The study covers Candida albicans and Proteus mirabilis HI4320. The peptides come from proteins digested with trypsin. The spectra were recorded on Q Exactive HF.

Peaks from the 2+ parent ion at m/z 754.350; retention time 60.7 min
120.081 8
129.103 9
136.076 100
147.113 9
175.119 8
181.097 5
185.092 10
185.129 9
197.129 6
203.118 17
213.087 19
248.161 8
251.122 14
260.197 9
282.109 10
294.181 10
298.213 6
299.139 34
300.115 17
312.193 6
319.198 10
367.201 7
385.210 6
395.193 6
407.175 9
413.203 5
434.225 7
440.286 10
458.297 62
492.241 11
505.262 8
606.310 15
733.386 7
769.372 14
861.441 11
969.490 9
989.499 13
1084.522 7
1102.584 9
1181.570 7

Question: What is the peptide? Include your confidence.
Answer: YYPDSLYTADATK
Confidence: 99%

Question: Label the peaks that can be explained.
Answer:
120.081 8 n/a
129.103 9 y1-H2O
136.076 100 imm Y
147.113 9 y1
175.119 8 n/a
181.097 5 n/a
185.092 10 internal-PD-CO
185.129 9 n/a
197.129 6 n/a
203.118 17 n/a
213.087 19 internal-PD
248.161 8 y2
251.122 14 n/a
260.197 9 n/a
282.109 10 n/a
294.181 10 n/a
298.213 6 n/a
299.139 34 a2
300.115 17 n/a
312.193 6 n/a
319.198 10 y3
367.201 7 n/a
385.210 6 n/a
395.193 6 n/a
407.175 9 n/a
413.203 5 internal-PDSL
434.225 7 y4
440.286 10 n/a
458.297 62 n/a
492.241 11 n/a
505.262 8 y5
606.310 15 y6
733.386 7 n/a
769.372 14 y7
861.441 11 n/a
969.490 9 y9
989.499 13 n/a
1084.522 7 y10
1102.584 9 n/a
1181.570 7 y11
Further peaks fit a co-eluting peptide: FMQLQQQISTER/2 at m/z 754.88, with 175.119 is y1; 407.175 is b3; 492.241 is y4; 733.386 is y6; 861.441 is y7; 989.499 is y8; 1102.584 is y9